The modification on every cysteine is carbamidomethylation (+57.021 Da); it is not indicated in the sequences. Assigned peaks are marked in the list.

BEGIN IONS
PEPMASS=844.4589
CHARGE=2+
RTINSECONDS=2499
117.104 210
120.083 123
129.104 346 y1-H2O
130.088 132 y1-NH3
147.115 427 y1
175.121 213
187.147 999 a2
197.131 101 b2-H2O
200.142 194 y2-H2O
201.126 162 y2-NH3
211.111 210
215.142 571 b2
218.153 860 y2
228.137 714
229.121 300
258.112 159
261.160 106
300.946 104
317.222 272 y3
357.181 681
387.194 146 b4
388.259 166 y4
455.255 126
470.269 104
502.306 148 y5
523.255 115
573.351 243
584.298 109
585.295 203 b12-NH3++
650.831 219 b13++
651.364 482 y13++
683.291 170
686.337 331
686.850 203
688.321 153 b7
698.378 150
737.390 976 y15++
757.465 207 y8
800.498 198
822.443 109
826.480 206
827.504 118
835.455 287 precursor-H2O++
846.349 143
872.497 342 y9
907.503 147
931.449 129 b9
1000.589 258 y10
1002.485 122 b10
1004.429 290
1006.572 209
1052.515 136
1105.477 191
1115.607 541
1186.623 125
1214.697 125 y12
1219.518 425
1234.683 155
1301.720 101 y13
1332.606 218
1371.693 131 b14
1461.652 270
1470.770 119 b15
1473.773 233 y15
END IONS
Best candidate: TIGDSVDKDAIANAVAK
How sure: confident, 99%
Mass error: +14.5 ppm
Share of listed intensity explained: 52%
Backbone bonds with an ion: 12 of 16
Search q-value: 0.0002
Protein match: CAP-Gly protein (RAK27_13375, A0AAW9K871)
Precursor neutral mass: 1686.903 Da
Order not shown by the fragments: T1-I2, G3-D4, V6-D7, I11-A12
Another precursor seems to contribute: VQEINTGTYCFDNK (2+), giving 228.137 [b2]; 261.160 [y2]; 357.181 [b3]; 470.269 [b4]; 523.255 [y4]; 683.291 [y5]; 1004.429 [y8]; 1105.477 [y9]; 1219.518 [y10]; 1332.606 [y11]; 1461.652 [y12]

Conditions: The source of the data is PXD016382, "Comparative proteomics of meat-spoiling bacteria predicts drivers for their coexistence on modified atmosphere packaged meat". Conditions of this sample: material: bacterial cells; medium: meat simulation medium; time: exponential growth phase. The proteins had been digested by trypsin. The peptide ions were fragmented by HCD; the mass spectrometer was Q Exactive HF-X.